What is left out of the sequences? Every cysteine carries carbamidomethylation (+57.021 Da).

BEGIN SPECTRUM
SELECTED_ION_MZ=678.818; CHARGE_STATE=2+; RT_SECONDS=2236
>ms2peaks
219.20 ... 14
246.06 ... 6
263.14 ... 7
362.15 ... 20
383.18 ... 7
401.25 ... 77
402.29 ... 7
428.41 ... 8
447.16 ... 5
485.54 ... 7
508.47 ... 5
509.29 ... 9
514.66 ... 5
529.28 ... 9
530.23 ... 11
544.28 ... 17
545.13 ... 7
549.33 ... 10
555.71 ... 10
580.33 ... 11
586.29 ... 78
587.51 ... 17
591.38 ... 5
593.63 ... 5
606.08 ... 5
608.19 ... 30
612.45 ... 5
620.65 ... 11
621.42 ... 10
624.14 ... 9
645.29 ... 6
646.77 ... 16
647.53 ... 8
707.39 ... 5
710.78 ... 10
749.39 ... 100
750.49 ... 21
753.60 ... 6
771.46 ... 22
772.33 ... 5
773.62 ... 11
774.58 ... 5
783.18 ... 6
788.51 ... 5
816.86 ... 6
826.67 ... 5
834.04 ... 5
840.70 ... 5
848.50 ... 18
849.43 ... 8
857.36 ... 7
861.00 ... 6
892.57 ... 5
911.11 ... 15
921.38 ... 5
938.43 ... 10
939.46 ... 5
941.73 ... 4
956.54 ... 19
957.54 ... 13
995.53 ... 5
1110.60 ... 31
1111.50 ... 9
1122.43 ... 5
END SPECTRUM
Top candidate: FVDM[+15.9949]VYGQPER
Probability: 0.99
Chemical formula: C60H89N15O19S
Cleavages seen: 7 of 10
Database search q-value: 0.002
Neutral mass: 1355.621 Da
Termini: one end was not made by the enzyme
Order not shown by the fragments: F1-V2, P9-R11
Fragment annotation: y3+ 401.25, y4+ 529.28, y5+ 586.29, y6+ 749.39, y7+ 848.50, y8+ 995.53, y9+ 1110.60, y9++ 555.71, b3+ 362.15, b4+ 509.29, b5+ 608.19, b6+ 771.46, b8+ 956.54, y3-H2O+ 383.18, b8-H2O+ 938.43, a2+ 219.20, a5+ 580.33, y3+ isotope 402.29, y6+ isotope 750.49, b6+ isotope 772.33, y7+ isotope 849.43, b8+ isotope 957.54, y9+ isotope 1111.50

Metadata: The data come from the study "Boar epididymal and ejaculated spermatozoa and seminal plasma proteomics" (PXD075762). The sample originates from Sus scrofa domesticus. The study characterises the proteomes of boar epididymal spermatozoa, ejaculated spermatozoa and seminal plasma to identify seminal plasma proteins bound to ejaculated sperm. Pooled samples from several boars were separated by SDS-PAGE into 20 gel bands each, and each band was analysed by nanoLC-MS/MS, in technical triplicate for the sperm samples. SDS protein extraction, SDS-PAGE (4-20%) cut into 20 bands, in-gel digestion, C18 zip-tip cleanup; nanoLC (PepMap C18 50 cm, 90 min gradient) on LTQ Orbitrap Velos, positive DDA top-20 CID. Conditions of this sample: strain: Pietrain; material: epididymal spermatozoa; health: mature fertile; fraction: gel band 16; extract: SDS extraction, SDS-PAGE in-gel tryptic digest. For digestion, trypsin was used. Which instrument and fragmentation? LTQ Orbitrap Velos and CID. Fragments were measured at unit resolution, so match them within 0.5 m/z.